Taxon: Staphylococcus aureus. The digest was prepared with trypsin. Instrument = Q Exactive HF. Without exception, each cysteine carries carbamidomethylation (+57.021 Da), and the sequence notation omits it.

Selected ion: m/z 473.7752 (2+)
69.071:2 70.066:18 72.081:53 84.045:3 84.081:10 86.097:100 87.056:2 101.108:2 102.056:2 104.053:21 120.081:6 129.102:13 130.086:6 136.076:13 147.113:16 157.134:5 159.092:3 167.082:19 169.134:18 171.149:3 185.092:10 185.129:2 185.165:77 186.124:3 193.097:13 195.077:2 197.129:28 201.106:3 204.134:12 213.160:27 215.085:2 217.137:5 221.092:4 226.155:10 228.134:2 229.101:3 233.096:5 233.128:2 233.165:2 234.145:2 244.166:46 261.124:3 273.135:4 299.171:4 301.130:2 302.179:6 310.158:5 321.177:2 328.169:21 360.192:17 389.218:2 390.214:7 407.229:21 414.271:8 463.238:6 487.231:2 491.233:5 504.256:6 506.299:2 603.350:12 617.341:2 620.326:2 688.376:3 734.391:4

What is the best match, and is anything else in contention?
- VIMPVYPK (0.99)

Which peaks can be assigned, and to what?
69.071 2 ?
70.066 18 immonium P
72.081 53 immonium V
84.045 3 ?
84.081 10 immonium K-NH3
86.097 100 immonium L/I
87.056 2 ?
101.108 2 immonium K
102.056 2 ?
104.053 21 immonium M
120.081 6 ?
129.102 13 y(1)-H2O
130.086 6 y(1)-NH3
136.076 13 immonium Y
147.113 16 y(1)
157.134 5 ?
159.092 3 ?
167.082 19 ?
169.134 18 int(PV-CO)
171.149 3 ?
185.092 10 ?
185.129 2 ?
185.165 77 a(2)
186.124 3 ?
193.097 13 ?
195.077 2 ?
197.129 28 int(PV)
201.106 3 int(MP-CO)
204.134 12 ?
213.160 27 b(2)
215.085 2 ?
217.137 5 ?
221.092 4 ?
226.155 10 y(2)-H2O
228.134 2 ?
229.101 3 int(MP)
233.096 5 ?
233.128 2 int(YP-CO)
233.165 2 ?
234.145 2 ?
244.166 46 y(2)
261.124 3 int(YP)
273.135 4 ?
299.171 4 ?
301.130 2 ?
302.179 6 y(5)(2+)
310.158 5 ?
321.177 2 ?
328.169 21 int(MPV)
360.192 17 int(PVY)
389.218 2 y(3)-H2O
390.214 7 ?
407.229 21 y(3)
414.271 8 ?
463.238 6 ?
487.231 2 ?
491.233 5 int(MPVY)
504.256 6 ?
506.299 2 y(4)
603.350 12 y(5)
617.341 2 ?
620.326 2 ?
688.376 3 ?
734.391 4 y(6)
Probably mixed in: EMALNWGK (2+), giving 204.134: y(2); 390.214: y(3); 504.256: y(4); 617.341: y(5); 688.376: y(6)